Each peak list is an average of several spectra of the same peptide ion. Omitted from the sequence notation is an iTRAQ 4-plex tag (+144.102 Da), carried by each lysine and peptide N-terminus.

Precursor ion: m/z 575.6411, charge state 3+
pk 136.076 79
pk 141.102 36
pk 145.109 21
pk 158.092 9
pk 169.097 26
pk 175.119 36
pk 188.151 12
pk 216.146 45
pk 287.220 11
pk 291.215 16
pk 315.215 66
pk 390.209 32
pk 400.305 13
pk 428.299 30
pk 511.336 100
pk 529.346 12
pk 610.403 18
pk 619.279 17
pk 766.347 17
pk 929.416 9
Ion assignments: Imm-Y = 136.076; PA-CO internal = 141.102; cleaved tag = 145.109; y1-NH3+ = 158.092; PA internal = 169.097; y1+ = 175.119; a1+ = 188.151; b1+ = 216.146; a2+ = 287.220; b2+ = 315.215; y3+ = 390.209; a3+ = 400.305; b3+ = 428.299; b4-H2O+ = 511.336; b4+ = 529.346; b5-H2O+ = 610.403; y5+ = 619.279; y6+ = 766.347; y7+ = 929.416
Candidate sequences:
  AVITVPAYFNDSQR: very high
Modifications: only the fixed ones | Chemical formula: C75[13C]3H121N20[15N]O23 | Bond coverage: 9 of 13

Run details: Taxonomy: Arabidopsis thaliana. Fragmented using HCD.